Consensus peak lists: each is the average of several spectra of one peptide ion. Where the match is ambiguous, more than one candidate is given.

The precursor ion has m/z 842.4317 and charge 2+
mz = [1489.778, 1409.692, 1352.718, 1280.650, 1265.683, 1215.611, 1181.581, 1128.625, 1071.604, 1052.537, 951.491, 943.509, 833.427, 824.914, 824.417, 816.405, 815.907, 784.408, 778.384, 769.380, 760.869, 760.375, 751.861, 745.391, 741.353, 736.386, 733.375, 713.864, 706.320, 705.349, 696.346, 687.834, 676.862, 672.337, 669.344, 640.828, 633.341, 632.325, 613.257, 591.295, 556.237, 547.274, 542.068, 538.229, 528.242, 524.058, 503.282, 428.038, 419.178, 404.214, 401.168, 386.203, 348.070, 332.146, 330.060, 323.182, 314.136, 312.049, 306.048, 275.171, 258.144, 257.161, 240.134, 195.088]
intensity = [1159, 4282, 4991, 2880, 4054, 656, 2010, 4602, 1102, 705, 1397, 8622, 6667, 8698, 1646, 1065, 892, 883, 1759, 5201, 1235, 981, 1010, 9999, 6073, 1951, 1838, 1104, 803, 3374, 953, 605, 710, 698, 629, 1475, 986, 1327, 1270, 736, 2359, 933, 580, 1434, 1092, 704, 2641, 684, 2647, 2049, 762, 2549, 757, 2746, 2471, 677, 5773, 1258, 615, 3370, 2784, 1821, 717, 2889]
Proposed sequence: GHHSHGKPLTEVEQK
Probability: 0.99
PTMs: none; Molecular formula: C72H114N24O23; Protein: Metal-binding protein ZinT (zinT, P76344); Position in protein: 25-39; Protein's organism: Escherichia coli; Order taken from the database: G1-H2, P8-L9
Matched peaks:
275.171	y2
404.214	y3
503.282	y4
632.325	y5
733.375	y6
943.509	y8
1071.604	y9
1128.625	y10
1265.683	y11
633.341	y11^2
1352.718	y12
676.862	y12^2
1489.778	y13
745.391	y13^2
195.088	b2
332.146	b3
419.178	b4
556.237	b5
613.257	b6
741.353	b7
951.491	b9
1052.537	b10
1181.581	b11
591.295	b11^2
1280.650	b12
640.828	b12^2
1409.692	b13
705.349	b13^2
769.380	b14^2
257.161	y2-H2O
258.144	y2-NH3
386.203	y3-H2O
736.386	y13-H2O^2
314.136	b3-H2O
401.168	b4-H2O
538.229	b5-H2O
696.346	b13-H2O^2
760.375	b14-H2O^2
760.869	b14-NH3^2
528.242	a5
833.427	prec-H2O^2
323.182	internal HGK
669.344	internal PLTEVE

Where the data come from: Material from Escherichia coli was analysed. Peptide fragmentation: HCD.